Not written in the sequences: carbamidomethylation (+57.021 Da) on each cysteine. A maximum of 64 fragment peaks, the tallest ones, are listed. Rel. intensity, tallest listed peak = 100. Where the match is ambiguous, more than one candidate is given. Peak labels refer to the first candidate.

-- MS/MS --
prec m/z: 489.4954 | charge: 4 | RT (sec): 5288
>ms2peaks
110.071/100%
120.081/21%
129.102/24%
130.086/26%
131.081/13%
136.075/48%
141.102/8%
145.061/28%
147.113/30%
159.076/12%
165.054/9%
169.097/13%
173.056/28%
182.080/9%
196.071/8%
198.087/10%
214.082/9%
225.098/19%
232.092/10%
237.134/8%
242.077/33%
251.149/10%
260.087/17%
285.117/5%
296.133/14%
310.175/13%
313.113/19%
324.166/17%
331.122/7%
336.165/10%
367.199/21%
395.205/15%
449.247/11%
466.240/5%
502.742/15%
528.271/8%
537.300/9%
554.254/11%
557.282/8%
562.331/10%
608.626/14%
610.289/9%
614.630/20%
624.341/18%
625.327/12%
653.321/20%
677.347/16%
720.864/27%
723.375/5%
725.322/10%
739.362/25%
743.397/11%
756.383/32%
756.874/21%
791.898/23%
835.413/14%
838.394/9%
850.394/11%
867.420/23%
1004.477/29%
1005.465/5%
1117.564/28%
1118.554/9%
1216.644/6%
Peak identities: 147.113 y1+ +K; 310.175 y2+ +Y; 367.199 y3+ +G; 537.300 y5+ +GL; 624.341 y6+ +S; 739.362 y7+ +D; 867.420 y8+ +Q; 1004.477 y9+ +H; 502.742 y9++; 1117.564 y10+ +L; 1216.644 y11+ +V; 677.347 y12++ +H; 720.864 y13++ +S; 756.383 y14++ +A; 791.898 y15++ +A; 528.271 y15+++; 835.413 y16++ +S; 557.282 y16+++; 614.630 y18+++ +N[Deamidated]G; 838.394 b9+; 129.102 y1-H2O+; 130.086 y1-NH3+; 850.394 y8-NH3+; 131.081 SA-CO internal; 145.061 GS internal; 159.076 SA internal; 173.056 N[Deamidated]G internal; 225.098 SH internal; 237.134 HV internal; 242.077 N[Deamidated]GS-H2O internal; 251.149 LH internal; 260.087 N[Deamidated]GS internal; 296.133 ASH internal; 313.113 QDS-H2O internal; 324.166 SHV internal; 331.122 QDS internal; 395.205 ASHV internal; 110.071 immonium H; 136.075 immonium Y
Putative peptide: LN[Deamidated]GSAASHVLHQDSGLGYK
Confidence: firm, 99%
Formula: C84H131N25O29
Calculated monoisotopic mass: 1953.9545 Da
Precursor mass error: -1.0 ppm
Share of listed intensity explained: 76%
Backbone bonds with an ion: 16 of 18
Protein's organism: Homo sapiens
Observed mass: 1953.952 Da
Order taken from the database: N2-G3, G15-L16

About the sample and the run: Species sampled: Homo sapiens. Sample conditions: material: cultured cells; method: SILAC triplex (light, medium, heavy), Q Exactive HCD DDA; mixed cell types: embryonic stem cells, embryonic stem cell-derived MSC, bone marrow-derived MSC; extract: nuclear protein fraction; fraction: 7. Digestion protease: trypsin. Acquired with HCD fragmentation.